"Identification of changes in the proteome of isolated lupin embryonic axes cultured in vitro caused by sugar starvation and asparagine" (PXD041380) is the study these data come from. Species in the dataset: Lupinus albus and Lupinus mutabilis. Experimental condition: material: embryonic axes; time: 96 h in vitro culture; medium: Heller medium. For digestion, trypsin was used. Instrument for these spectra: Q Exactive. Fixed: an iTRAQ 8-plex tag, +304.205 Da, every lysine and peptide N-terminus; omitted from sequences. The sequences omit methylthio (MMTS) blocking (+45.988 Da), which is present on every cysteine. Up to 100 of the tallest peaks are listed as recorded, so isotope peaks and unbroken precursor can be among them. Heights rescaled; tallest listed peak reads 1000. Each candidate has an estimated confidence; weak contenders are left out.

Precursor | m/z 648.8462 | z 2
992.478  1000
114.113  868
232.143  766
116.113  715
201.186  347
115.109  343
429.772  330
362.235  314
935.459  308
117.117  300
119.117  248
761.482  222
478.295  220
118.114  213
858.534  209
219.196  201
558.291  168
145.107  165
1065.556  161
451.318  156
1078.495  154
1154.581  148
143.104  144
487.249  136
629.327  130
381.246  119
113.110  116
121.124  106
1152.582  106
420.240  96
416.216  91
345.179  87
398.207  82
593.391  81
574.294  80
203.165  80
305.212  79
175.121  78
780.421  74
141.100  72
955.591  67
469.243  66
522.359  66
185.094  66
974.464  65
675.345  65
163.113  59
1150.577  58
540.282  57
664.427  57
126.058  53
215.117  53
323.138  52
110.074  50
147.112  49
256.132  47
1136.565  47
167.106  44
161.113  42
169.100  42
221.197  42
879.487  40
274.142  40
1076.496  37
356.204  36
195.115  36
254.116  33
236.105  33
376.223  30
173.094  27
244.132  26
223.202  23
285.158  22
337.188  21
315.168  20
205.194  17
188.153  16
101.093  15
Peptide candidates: {"GPYTGVADGR": "99%"}
PTMs: only the fixed ones; Elemental formula: C49[13C]7H89N16[15N]O18; Monoisotopic mass: 1295.6777 Da; Mass error: +0.1 ppm; Matched intensity: 44%; Cleavages seen: 7 of 9; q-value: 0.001; Measured neutral mass: 1295.678 Da
Matched peaks:
ion	m/z
reporter ion	113.110
reporter ion	114.113
reporter ion	115.109
reporter ion	116.113
reporter ion	117.117
reporter ion	118.114
reporter ion	119.117
y1	175.121
y2-NH3	215.117
y2	232.143
whole tag	305.212
b1	362.235
y6	574.294
y7	675.345
b5	780.421
b6	879.487
y9	935.459
b8	1065.556